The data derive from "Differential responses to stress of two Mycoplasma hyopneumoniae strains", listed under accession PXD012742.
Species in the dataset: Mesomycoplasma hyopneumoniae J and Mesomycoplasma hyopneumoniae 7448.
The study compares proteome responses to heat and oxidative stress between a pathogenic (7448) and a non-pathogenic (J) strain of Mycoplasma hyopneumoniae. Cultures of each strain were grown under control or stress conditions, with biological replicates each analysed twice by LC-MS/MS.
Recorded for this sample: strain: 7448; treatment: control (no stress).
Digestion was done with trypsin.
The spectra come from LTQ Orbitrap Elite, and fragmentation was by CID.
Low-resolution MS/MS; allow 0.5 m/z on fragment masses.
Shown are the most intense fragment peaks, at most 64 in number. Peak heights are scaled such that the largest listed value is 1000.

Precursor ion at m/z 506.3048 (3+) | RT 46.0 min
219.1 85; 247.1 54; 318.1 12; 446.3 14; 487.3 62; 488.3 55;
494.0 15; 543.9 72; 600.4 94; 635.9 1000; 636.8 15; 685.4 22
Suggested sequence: FVALLPFIGDRIR
Probability correct: 90%
Alternative assignments: none in contention
PTMs: none
Formula: C73H117N19O16
Error: +0.0 ppm
Bond coverage: 5 of 12
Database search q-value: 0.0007
Measured neutral mass: 1515.893 Da
Matched peaks:
a2 219.1
b2 247.1
b3 318.1
y8^2 487.3
y9^2 543.9
y10^2 600.4
y11^2 635.9
y12^2 685.4